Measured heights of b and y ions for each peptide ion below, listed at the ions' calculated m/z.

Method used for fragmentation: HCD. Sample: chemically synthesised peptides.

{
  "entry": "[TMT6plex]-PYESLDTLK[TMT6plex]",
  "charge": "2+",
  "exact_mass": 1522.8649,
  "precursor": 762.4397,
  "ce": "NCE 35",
  "mz": [327.223, 376.276, 489.360, 490.286, 590.407, 619.329, 705.434, 818.518, 819.445, 905.551, 934.472, 1034.593, 1035.520, 1148.604, 1197.656],
  "intensity": [2, 100, 30, 29, 97, 53, 28, 11, 12, 28, 69, 12, 20, 11, 6],
  "ion": ["b1", "y1", "y2", "b2", "y3", "b3", "y4", "y5", "b5", "y6", "b6", "y7", "b7", "b8", "y8"]
}

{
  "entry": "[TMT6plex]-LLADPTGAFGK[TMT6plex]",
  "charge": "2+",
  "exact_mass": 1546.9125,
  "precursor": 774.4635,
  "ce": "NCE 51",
  "mz": [343.254, 376.276, 433.297, 456.338, 527.375, 580.366, 642.402, 651.403, 708.424, 809.472, 906.525],
  "intensity": [100, 10, 15, 34, 9, 9, 22, 2, 4, 2, 2],
  "ion": ["b1", "y1", "y2", "b2", "b3", "y3", "b4", "y4", "y5", "y6", "y7"]
}

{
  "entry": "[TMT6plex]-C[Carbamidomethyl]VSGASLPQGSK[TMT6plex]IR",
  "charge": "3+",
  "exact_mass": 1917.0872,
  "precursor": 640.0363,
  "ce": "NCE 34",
  "mz": [175.119, 288.203, 323.234, 366.750, 390.201, 395.261, 489.269, 507.816, 564.359, 576.301, 607.875, 633.323, 643.393, 645.461, 671.904, 704.360, 715.420, 764.954, 789.514, 791.392, 815.953, 872.495, 904.476, 917.573, 1014.626, 1127.710, 1214.742],
  "intensity": [27, 3, 1, 2, 32, 6, 15, 100, 10, 8, 8, 10, 4, 1, 10, 15, 25, 19, 6, 35, 7, 11, 16, 4, 28, 1, 1],
  "ion": ["y1", "y2", "y3++", "y4++", "b1", "y5++", "b2", "y7++", "y8++", "b3", "y9++", "b4", "y10++", "y3", "y11++", "b5", "y12++", "y13++", "y5", "b6", "b12++", "b13++", "b7", "y6", "y7", "y8", "y9"]
}

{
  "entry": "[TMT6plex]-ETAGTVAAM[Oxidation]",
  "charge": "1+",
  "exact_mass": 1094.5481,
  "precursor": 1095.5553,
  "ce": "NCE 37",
  "mz": [166.053, 359.213, 460.260, 531.298, 588.319, 689.367, 788.435, 859.472, 930.509],
  "intensity": [6, 37, 38, 29, 43, 100, 52, 55, 12],
  "ion": ["y1", "b1", "b2", "b3", "b4", "b5", "b6", "b7", "b8"]
}

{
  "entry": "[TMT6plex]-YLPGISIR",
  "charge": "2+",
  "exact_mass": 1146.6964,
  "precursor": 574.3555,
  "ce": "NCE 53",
  "mz": [175.119, 288.203, 375.235, 393.234, 488.319, 506.318, 545.341, 603.370, 642.393, 660.392, 755.477, 773.476],
  "intensity": [65, 9, 6, 100, 2, 54, 4, 4, 10, 25, 2, 2],
  "ion": ["y1", "y2", "y3", "b1", "y4", "b2", "y5", "b3", "y6", "b4", "y7", "b5"]
}

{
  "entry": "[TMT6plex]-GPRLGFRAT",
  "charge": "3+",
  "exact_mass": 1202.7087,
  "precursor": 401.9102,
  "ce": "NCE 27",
  "mz": [120.066, 191.103, 247.640, 270.676, 287.192, 327.218, 332.692, 347.204, 355.729, 384.244, 429.263, 459.269, 494.272, 551.294, 664.378],
  "intensity": [21, 5, 3, 58, 33, 3, 7, 8, 10, 4, 22, 11, 23, 100, 56],
  "ion": ["y1", "y2", "y4++", "b3++", "b1", "b4++", "y6++", "y3", "b5++", "b2", "b6++", "y8++", "y4", "y5", "y6"]
}

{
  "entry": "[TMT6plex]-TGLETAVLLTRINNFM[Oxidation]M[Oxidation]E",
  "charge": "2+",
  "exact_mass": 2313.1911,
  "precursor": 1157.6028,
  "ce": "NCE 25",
  "mz": [295.096, 331.218, 388.239, 442.131, 501.323, 589.200, 630.366, 731.414, 802.451, 817.286, 863.507, 901.519, 937.041, 1010.559, 1014.603, 1084.076, 1086.471, 1127.687, 1187.518, 1228.735, 1300.602, 1413.687, 1497.920, 1611.963, 1726.006],
  "intensity": [16, 42, 12, 33, 36, 31, 90, 35, 56, 32, 37, 100, 27, 64, 87, 68, 29, 53, 46, 31, 43, 43, 35, 19, 15],
  "ion": ["y2", "b1", "b2", "y3", "b3", "y4", "b4", "b5", "b6", "y6", "b14++", "b7", "b15++", "b16++", "b8", "b17++", "y8", "b9", "y9", "b10", "y10", "y11", "b12", "b13", "b14"]
}

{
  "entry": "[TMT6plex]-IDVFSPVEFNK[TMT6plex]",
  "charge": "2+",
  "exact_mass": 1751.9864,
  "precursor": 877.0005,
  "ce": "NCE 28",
  "mz": [343.254, 376.276, 458.281, 481.779, 490.319, 557.350, 637.387, 704.418, 766.430, 791.450, 865.498, 962.551, 987.571, 1049.583, 1116.614, 1196.651, 1263.682, 1295.720, 1377.725, 1410.747],
  "intensity": [43, 21, 100, 2, 19, 48, 30, 46, 15, 56, 4, 53, 8, 33, 14, 30, 6, 29, 4, 17],
  "ion": ["b1", "y1", "b2", "y6++", "y2", "b3", "y3", "b4", "y4", "b5", "y5", "y6", "b7", "y7", "b8", "y8", "b9", "y9", "b10", "y10"]
}

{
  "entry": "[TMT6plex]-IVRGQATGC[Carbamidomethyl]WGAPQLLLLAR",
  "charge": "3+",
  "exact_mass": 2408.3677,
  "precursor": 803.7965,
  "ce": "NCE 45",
  "mz": [175.119, 246.156, 299.716, 328.226, 343.254, 359.240, 392.256, 413.779, 427.774, 442.323, 472.324, 478.298, 506.809, 585.408, 586.824, 598.424, 655.445, 679.864, 698.492, 708.374, 743.893, 783.504, 826.551, 854.541, 856.449, 923.604, 955.589, 994.641, 1012.610, 1051.662, 1082.617, 1172.641, 1237.742, 1415.742, 1454.794, 1486.779, 1555.841, 1626.878],
  "intensity": [100, 17, 5, 8, 52, 14, 4, 11, 6, 28, 25, 8, 12, 31, 44, 9, 18, 17, 36, 84, 54, 6, 32, 5, 15, 78, 7, 10, 13, 38, 10, 13, 10, 8, 8, 7, 4, 3],
  "ion": ["y1", "y2", "b3++", "b4++", "b1", "y3", "b5++", "y7++", "b6++", "b2", "y4", "b7++", "b8++", "y5", "b9++", "b3", "b4", "b10++", "y6", "b11++", "b12++", "b5", "y7", "b6", "b14++", "y8", "b7", "y9", "b8", "y10", "b18++", "b9", "y11", "b11", "y13", "b12", "y14", "y15"]
}

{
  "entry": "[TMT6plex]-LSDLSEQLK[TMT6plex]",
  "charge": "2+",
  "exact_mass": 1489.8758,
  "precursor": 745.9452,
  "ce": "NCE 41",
  "mz": [343.254, 376.276, 430.286, 489.360, 545.313, 617.418, 658.397, 746.461, 833.493, 874.472, 946.577, 1002.531, 1061.604, 1115.615, 1148.636],
  "intensity": [48, 65, 15, 26, 100, 21, 22, 54, 19, 26, 21, 38, 4, 11, 25],
  "ion": ["b1", "y1", "b2", "y2", "b3", "y3", "b4", "y4", "y5", "b6", "y6", "b7", "y7", "b8", "y8"]
}

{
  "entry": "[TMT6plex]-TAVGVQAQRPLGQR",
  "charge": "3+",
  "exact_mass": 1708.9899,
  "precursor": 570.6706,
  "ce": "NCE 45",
  "mz": [175.119, 285.672, 303.178, 331.218, 360.199, 363.722, 402.255, 427.751, 463.270, 473.283, 501.323, 527.299, 558.345, 570.336, 570.838, 576.833, 605.344, 654.878, 657.413, 690.397, 704.417, 768.446, 785.472, 856.509, 925.533, 984.568, 1053.591, 1152.660, 1209.681],
  "intensity": [47, 2, 3, 21, 12, 1, 47, 1, 2, 4, 31, 2, 100, 53, 2, 1, 5, 3, 28, 6, 2, 4, 11, 4, 2, 3, 6, 2, 2],
  "ion": ["y1", "y5++", "y2", "b1", "y3", "y6++", "b2", "y7++", "y8++", "y4", "b3", "y9++", "b4", "y5", "b9++", "y10++", "y11++", "y12++", "b5", "y13++", "b12++", "b13++", "b6", "b7", "y8", "b8", "y9", "y10", "y11"]
}

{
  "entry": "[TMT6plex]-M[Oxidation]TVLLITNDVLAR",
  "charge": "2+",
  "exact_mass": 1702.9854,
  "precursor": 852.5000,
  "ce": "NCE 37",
  "mz": [175.119, 246.156, 359.240, 377.206, 458.309, 478.253, 573.336, 577.322, 687.378, 690.406, 788.426, 803.490, 901.510, 916.574, 1014.594, 1017.622, 1127.678, 1226.747, 1246.691, 1327.794, 1529.881],
  "intensity": [50, 8, 12, 16, 100, 12, 7, 14, 28, 16, 24, 20, 27, 10, 28, 2, 32, 46, 6, 29, 2],
  "ion": ["y1", "y2", "y3", "b1", "y4", "b2", "y5", "b3", "y6", "b4", "y7", "b5", "y8", "b6", "y9", "b7", "y10", "y11", "b9", "y12", "b12"]
}